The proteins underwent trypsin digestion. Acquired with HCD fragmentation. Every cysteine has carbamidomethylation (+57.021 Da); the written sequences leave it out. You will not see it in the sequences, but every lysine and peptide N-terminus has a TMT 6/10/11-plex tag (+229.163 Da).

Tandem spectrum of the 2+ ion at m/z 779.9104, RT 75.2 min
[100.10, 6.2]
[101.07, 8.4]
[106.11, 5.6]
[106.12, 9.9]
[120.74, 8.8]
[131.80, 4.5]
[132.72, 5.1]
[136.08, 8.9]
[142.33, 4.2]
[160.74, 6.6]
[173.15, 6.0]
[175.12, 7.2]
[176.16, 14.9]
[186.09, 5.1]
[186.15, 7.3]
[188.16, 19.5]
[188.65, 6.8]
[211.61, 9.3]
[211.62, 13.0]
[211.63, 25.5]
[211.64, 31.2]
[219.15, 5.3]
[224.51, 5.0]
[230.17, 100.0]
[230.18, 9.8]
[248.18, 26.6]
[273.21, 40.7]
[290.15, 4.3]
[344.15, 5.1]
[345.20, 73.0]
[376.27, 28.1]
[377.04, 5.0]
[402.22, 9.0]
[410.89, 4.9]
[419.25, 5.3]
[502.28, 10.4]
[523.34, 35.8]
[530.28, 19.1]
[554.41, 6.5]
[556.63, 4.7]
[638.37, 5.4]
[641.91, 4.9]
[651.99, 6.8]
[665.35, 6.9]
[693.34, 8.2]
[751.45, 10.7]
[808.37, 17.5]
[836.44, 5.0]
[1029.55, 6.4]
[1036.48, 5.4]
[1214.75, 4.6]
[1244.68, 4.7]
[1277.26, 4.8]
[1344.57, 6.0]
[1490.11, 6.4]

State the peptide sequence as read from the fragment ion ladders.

A precursor at m/z 779.9104 with charge 2+ means a neutral mass of 1557.806 Da.

y series, read from the C-terminus, starting from water plus a proton (19.018):
y1 376.27: +357.25 = K(+229.16)
y2 523.34: +147.07 = F
y3 638.37: +115.03 = D
y4 751.45: +113.08 = L/I
y6 1029.55: +278.10 = a gap, perhaps D + Y, or F + M
From the last y ion to the whole peptide (MH+): 529.26 = an unresolved gap

In the b series, reading runs from the N-terminus and begins at a proton (1.007):
b1 345.20: +344.19 = D with the terminal +229.16
b2 402.22: +57.02 = G
b3 530.28: +128.06 = Q
b4 693.34: +163.06 = Y
b5 808.37: +115.03 = D
b7 1036.48: +228.11 = a gap, perhaps D + L/I, or E + V, or M + P
Last b -> MH+ - H2O (whole peptide): 504.32 = a gap, perhaps F + K(+229.16)

Spectrum assigned to DGQYDLDFK (calc. 1557.808 Da). The steps do not tell L from I, so the letters chosen there are not shown by the ladders.

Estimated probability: 0.99
Fragment matches:
101.07	imm Q
136.08	imm Y
230.17	tag ion
344.15	internal DLD
345.20	b1
376.27	y1
402.22	b2
502.28	a3
523.34	y2
530.28	b3
638.37	y3
665.35	a4
693.34	b4
751.45	y4
808.37	b5
1029.55	y6
1036.48	b7